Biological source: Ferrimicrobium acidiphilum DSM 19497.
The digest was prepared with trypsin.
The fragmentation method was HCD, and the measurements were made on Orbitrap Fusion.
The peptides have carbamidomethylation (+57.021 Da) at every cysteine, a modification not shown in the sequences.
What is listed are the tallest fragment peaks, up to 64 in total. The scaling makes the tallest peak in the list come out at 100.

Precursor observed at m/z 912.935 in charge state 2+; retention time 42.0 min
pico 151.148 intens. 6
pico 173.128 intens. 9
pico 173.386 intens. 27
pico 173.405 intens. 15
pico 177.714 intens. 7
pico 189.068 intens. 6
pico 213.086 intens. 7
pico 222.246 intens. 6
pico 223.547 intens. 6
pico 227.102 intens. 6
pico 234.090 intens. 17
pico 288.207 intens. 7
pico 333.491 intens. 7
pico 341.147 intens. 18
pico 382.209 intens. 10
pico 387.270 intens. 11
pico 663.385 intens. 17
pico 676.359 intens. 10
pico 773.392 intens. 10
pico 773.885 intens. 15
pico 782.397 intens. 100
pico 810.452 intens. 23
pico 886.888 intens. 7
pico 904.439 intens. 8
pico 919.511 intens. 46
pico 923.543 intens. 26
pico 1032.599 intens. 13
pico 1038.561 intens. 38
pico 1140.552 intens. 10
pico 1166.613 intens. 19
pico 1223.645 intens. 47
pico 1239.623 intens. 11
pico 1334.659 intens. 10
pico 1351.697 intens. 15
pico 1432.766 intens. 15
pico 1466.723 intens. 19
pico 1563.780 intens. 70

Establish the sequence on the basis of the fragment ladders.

Precursor m/z 912.935 at 2+ works out to 1823.855 Da neutral mass.

Here is the y series, read from the C-terminus and starting from water plus a proton (19.018):
y2 288.207: +269.189 = maybe L/I + R; order not shown
y3 387.270: +99.063 = V
y5 663.385: +276.115 = maybe E + F; order not shown
y6 810.452: +147.067 = F
y7 923.543: +113.091 = L/I
y8 1038.561: +115.018 = D
y9 1166.613: +128.052 = Q
y10 1223.645: +57.032 = G
y11 1351.697: +128.052 = Q
y12 1466.723: +115.026 = D
y13 1563.780: +97.057 = P
From the last y ion to the intact peptide (MH+): 261.08 = maybe C(+57.02) + T, or M(+15.99) + N; order not shown

Partial sequence: <261.08>PDQGQDLF<276.115>V<269.189>. Read L as L or I.

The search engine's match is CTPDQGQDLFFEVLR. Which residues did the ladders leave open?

261.08: C[+57.0215]T, 261.078 by calculation
276.115: FE, 276.111 by calculation
269.189: LR, 269.185 by calculation
Its calculated mass is 1823.851 Da, and the precursor gives 1823.855.

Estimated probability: 99%
Fragment ions:
288.207,y2
387.270,y3
663.385,y5
810.452,y6
923.543,y7
1038.561,y8
1166.613,y9
1223.645,y10
1351.697,y11
676.359,y11²⁺
1466.723,y12
1563.780,y13
782.397,y13²⁺
1334.659,y11-NH3
773.392,y13-H2O²⁺
773.885,y13-NH3²⁺
234.090,a2
213.086,int PD
341.147,int PDQ